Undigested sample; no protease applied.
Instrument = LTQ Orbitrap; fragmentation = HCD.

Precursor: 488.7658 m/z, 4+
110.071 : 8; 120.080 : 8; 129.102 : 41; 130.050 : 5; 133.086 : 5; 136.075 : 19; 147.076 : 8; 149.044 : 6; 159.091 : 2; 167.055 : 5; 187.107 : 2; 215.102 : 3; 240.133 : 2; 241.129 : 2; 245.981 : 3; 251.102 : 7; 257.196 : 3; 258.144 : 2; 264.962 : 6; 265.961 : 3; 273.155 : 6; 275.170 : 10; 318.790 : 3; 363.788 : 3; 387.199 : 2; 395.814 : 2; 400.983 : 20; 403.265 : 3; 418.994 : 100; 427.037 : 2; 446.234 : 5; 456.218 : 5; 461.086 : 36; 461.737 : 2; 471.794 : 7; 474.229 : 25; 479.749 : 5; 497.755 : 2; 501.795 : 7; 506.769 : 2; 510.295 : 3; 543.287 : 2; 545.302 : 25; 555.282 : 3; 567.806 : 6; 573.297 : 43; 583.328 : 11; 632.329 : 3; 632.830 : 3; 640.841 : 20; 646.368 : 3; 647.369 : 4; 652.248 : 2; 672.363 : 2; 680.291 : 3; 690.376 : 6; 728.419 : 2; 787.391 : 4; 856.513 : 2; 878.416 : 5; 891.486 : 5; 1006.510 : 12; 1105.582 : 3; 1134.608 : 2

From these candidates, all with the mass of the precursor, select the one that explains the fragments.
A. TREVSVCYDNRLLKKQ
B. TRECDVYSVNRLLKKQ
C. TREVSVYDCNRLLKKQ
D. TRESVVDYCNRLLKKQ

Select D (TRESVVDYCNRLLKKQ). b and y ion matches: 8 for A, 4 for B, 9 for C and 12 for D.

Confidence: 99%
Labelled peaks:
b5	573.30
a5	545.30
b4	474.23
y10++	640.84
Y immonium	136.08
y9++	583.33
y2	275.17
y1	147.08
y8++	501.80
y11++	690.38
a4	446.23
b4-H2O	456.22
y1-NH3	130.05
b7	787.39
y10-NH3++ iso1	632.83
y10-NH3++	632.33
y3	403.27
b5-H2O	555.28
b3	387.20
b2-NH3	241.13
b6	672.36
y2-NH3	258.14